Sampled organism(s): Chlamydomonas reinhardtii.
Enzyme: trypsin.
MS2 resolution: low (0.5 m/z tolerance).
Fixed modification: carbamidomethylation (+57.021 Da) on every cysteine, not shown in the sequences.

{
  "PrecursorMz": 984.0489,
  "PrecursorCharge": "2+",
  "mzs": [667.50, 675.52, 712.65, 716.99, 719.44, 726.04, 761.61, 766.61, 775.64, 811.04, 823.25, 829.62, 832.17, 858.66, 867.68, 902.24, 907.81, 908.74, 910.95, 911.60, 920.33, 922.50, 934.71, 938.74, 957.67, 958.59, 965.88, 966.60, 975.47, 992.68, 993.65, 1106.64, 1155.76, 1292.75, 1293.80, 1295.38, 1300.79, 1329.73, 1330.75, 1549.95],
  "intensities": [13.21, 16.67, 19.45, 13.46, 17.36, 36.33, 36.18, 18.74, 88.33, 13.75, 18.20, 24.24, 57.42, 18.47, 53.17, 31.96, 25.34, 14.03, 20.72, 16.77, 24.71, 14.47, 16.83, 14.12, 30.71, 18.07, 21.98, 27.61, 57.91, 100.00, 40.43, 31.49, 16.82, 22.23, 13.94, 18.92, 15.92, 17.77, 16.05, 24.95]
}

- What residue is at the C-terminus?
  Lysine, K.

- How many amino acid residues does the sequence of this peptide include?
  The peptide has 18 residues.

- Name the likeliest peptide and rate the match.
  LLINGRPIDYHTGVIASK
Est. probability: 0.99
Competing matches: none

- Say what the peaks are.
  667.50 (b6); 675.52 (y7); 726.04 (b13++); 775.64 (b14++); 832.17 (b15++); 867.68 (b16++); 992.68 (b9); 993.65 (b9 isotope); 1155.76 (b10); 1292.75 (b11); 1293.80 (b11 isotope); 1300.79 (y12); 1549.95 (b14)

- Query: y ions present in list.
  y7 and y12.